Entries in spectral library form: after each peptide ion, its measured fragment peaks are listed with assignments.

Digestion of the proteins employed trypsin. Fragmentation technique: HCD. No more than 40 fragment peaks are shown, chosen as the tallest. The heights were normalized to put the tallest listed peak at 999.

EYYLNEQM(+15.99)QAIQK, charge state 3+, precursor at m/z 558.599
147.11 [219](y1) 172.12 [219] 175.12 [184] 185.16 [351] 213.16 [103]
217.08 [234] 217.14 [999] 243.13 [145] 244.09 [101] 245.13 [668]
247.11 [273] 249.16 [173] 257.16 [122](y2-H2O) 258.14 [226](y2-NH3) 265.12 [309](a2)
275.17 [236](y2) 293.11 [168](b2) 313.15 [101] 330.16 [159] 357.18 [98]
358.22 [238] 388.26 [138](y3) 438.17 [145](b3-H2O) 459.21 [109] 459.29 [122](y4)
489.28 [113] 516.28 [691] 546.30 [773] 570.32 [122](y5-NH3) 587.31 [300]
588.29 [201] 658.35 [759] 659.38 [885] 670.39 [98](y6-CH4SO) 731.85 [526]
734.39 [170](y6) 757.42 [498] 788.43 [459] 870.50 [403] 901.50 [196]
Reliability: very high, 99%

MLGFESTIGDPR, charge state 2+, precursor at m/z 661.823
172.12 [82] 175.12 [60](y1) 177.10 [33](int. GF-CO) 205.10 [30](int. GF) 217.14 [313](a2)
245.13 [95](b2) 255.15 [38](y2-NH3) 272.17 [999](y2) 283.14 [25] 302.15 [81](b3)
421.22 [31] 444.22 [20](y4) 447.22 [11](int. LGFE) 557.31 [27](y5) 658.35 [30](y6)
745.38 [91](y7) 874.42 [90](y8) 1021.50 [18](y9) 1022.50 [19](y9 isotope) 1078.51 [178](y10)
Reliability: very high, 99%

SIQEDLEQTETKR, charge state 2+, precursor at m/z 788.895
147.77 [118] 165.02 [112] 167.95 [112] 173.13 [879](a2) 175.12 [211](y1)
195.97 [117] 199.84 [145] 201.12 [268](b2) 224.43 [186] 545.39 [169]
566.25 [175] 586.63 [168] 634.36 [219](y5) 670.83 [189] 679.83 [775](y11-H2O++)
680.33 [885](y11-NH3++) 688.84 [187](y11++) 891.46 [329](y7) 1004.54 [583](y8) 1119.57 [999](y9)
1191.85 [225] 1248.60 [603](y10) 1249.61 [624] 1376.66 [881](y11) 1550.21 [233]
Reliability: very high, 99%

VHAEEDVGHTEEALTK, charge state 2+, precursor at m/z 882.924
153.08 [97] 166.06 [257] 166.71 [92] 187.94 [111] 206.06 [113]
208.52 [123] 209.10 [168](int. HA) 220.11 [315] 237.13 [999](b2) 248.16 [323](y2)
266.91 [115] 287.74 [123] 308.17 [621](b3) 365.43 [150] 464.75 [168](y8++)
531.21 [182] 618.26 [158] 653.28 [198] 667.29 [243](b12++) 667.78 [220]
681.29 [337](b6) 702.81 [270](b13++) 712.83 [540] 819.41 [193] 833.39 [574](y15++)
852.61 [196] 928.47 [276](y8) 935.51 [185] 985.49 [651](y9) 1199.59 [196](y11)
1457.67 [208](y13) 1458.66 [254](y13 isotope) 1528.72 [581](y14)
Reliability: very high, 99%